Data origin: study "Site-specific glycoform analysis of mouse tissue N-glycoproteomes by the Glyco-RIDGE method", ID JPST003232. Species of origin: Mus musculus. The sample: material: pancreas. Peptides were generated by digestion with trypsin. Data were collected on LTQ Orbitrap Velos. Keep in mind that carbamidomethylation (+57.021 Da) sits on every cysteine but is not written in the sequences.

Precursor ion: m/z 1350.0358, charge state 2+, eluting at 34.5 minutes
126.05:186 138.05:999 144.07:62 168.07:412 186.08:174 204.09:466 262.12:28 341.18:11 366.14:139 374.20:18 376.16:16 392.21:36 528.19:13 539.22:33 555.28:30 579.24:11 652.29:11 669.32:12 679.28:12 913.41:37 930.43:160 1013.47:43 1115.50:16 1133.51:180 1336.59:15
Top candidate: NFNYSASK, glycosylated (about 1769 Da of glycan, composition uncertain), 0.90
Interpreted peaks:
138.05 oxonium HexNAc fragment
204.09 oxonium HexNAc
168.07 oxonium HexNAc-2H2O
1133.51 Y1
186.08 oxonium HexNAc-H2O
930.43 Y0
366.14 oxonium HexHexNAc
144.07 oxonium HexNAc fragment
392.21 y4
539.22 b4
555.28 y5
262.12 b2
374.20 y4-18
376.16 b3
1336.59 Y2
528.19 oxonium Hex2HexNAc
669.32 y6
679.28 b6-18
652.29 y6-17